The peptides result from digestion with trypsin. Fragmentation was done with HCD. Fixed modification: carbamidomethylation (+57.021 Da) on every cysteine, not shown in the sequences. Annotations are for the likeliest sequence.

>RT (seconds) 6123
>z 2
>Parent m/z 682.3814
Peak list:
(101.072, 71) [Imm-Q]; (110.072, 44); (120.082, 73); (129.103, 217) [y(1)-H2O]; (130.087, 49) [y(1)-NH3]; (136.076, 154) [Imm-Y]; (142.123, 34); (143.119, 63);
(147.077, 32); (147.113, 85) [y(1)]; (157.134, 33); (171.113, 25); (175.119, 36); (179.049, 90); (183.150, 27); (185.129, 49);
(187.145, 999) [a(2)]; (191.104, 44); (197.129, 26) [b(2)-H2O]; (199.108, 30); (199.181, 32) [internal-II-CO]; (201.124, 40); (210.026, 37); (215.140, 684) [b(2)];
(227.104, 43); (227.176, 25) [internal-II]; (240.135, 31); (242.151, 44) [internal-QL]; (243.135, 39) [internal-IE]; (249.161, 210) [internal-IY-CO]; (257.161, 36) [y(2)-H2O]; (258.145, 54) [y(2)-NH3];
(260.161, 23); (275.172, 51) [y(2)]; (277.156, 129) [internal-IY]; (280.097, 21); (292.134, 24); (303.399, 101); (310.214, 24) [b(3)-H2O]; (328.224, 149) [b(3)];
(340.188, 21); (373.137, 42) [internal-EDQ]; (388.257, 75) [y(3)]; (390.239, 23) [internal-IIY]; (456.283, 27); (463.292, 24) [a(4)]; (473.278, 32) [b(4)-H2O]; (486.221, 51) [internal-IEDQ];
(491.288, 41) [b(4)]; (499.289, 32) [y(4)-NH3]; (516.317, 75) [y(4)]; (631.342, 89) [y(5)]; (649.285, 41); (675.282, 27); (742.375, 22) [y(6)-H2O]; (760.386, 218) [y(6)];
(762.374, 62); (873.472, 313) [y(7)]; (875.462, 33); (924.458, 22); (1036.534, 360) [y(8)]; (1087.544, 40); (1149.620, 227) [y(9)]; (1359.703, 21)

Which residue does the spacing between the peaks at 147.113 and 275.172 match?
A difference of 128.059 is observed; it matches glutamine (Q), residue mass 128.059.

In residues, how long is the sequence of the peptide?
A total of 11 residues.

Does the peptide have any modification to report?
No, none.

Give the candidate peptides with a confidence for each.
TIIYIEDQLQK
Conf.: firm, 99%

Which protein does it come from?
long-chain-fatty-acid--CoA ligase (Acsl, A0A0B4KFE4), residues 244 to 254 (not unique: other genes encoding it, 2).

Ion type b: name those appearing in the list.
b2, b3 and b4.